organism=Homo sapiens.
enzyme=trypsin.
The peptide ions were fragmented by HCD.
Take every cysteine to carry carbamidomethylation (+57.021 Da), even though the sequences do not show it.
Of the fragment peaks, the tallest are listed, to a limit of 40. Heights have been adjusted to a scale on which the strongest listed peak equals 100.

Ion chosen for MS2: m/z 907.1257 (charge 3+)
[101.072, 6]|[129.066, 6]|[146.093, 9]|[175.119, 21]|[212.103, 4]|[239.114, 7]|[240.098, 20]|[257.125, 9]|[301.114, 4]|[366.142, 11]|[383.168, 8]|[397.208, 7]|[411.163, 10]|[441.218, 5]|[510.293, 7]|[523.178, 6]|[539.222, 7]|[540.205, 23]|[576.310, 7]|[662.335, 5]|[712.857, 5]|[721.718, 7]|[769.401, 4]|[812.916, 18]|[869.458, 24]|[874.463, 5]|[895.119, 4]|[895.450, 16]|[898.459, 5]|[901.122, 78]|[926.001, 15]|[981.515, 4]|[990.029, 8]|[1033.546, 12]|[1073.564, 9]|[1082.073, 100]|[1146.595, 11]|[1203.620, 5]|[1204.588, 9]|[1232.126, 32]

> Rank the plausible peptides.
QQGNEPSQILSLTGDRVPLHCVDR
Confidence in the match: 99%

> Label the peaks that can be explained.
101.072 a1; 175.119 y1; 239.114 b2-H2O; 240.098 b2-NH3; 257.125 b2; 301.114 internal GNE; 411.163 b4-NH3; 539.222 b5-H2O; 540.205 b5-NH3; 576.310 y9 2+; 662.335 y11 2+; 712.857 y12 2+; 769.401 y13 2+; 812.916 y14 2+; 869.458 y15 2+; 901.122 p-H2O 3+; 926.001 y16 2+; 981.515 y17-NH3 2+; 990.029 y17 2+; 1033.546 y18 2+; 1073.564 y19-NH3 2+; 1082.073 y19 2+; 1146.595 y20 2+; 1203.620 y21 2+; 1232.126 y22 2+

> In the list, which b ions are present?
b2.

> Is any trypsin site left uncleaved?
missed=1; after R16.

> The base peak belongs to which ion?
The ion y19 2+ accounts for m/z 1082.073: the last 19 residues (PSQILSLTGDRVPLHCVDR), charge 2+.